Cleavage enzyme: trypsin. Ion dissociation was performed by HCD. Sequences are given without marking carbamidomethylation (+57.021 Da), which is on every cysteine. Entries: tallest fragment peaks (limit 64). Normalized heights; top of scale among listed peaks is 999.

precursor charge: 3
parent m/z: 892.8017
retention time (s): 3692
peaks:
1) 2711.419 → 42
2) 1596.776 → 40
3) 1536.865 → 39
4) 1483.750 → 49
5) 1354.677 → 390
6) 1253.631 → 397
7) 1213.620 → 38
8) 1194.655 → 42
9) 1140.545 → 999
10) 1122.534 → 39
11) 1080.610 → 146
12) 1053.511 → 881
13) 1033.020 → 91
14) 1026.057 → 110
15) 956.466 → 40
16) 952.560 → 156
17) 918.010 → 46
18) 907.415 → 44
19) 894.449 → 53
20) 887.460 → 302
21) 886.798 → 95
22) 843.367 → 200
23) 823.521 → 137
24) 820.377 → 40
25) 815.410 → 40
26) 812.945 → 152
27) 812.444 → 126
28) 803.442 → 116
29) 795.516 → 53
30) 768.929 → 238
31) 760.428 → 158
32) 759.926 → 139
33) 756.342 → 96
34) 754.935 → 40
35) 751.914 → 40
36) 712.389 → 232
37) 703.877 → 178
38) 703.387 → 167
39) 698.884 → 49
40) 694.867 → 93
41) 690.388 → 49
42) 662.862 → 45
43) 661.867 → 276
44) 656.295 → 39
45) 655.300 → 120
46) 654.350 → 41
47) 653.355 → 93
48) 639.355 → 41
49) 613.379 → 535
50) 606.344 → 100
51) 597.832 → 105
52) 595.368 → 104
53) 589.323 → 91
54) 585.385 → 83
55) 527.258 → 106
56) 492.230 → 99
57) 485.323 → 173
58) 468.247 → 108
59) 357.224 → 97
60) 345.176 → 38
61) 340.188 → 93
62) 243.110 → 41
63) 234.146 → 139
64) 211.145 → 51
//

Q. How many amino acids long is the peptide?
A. It has 23 residues.

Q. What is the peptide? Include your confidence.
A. RSLKQPLEQNQTISPLSTYEESK (very strong)

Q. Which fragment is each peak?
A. y10 (1140.545); y9 (1053.511); b5 (613.379); y11 (1253.631); y12 (1354.677); b11++ (661.867); b13++ (768.929); b12++ (712.389); y7 (843.367); b12-NH3++ (703.877); b4 (485.323); b12-H2O++ (703.387); b13-NH3++ (760.428); b8 (952.560); b14++ M+1 (812.945); b9 (1080.610); y2 (234.146); b13-H2O++ (759.926); b7 (823.521); b14++ (812.444); y5 (655.300); b14-H2O++ (803.442); internal QPLE (468.247); y9++ (527.258); b10++ (597.832); b5-H2O (595.368); y4 (492.230); b3 (357.224); y6 (756.342); prec-H2O+++ (886.798); b11-NH3++ (653.355); internal PLE (340.188); b10-NH3++ (589.323); a5 (585.385); a7 (795.516); internal PL (211.145); b10 (1194.655); internal QN (243.110); y8 (956.466); y14 (1596.776); y10-H2O (1122.534); b13 (1536.865); y3-H2O (345.176); b21-NH3++ (1213.620)

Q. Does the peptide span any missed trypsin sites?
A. Missed sites: 2, after R1 and K4.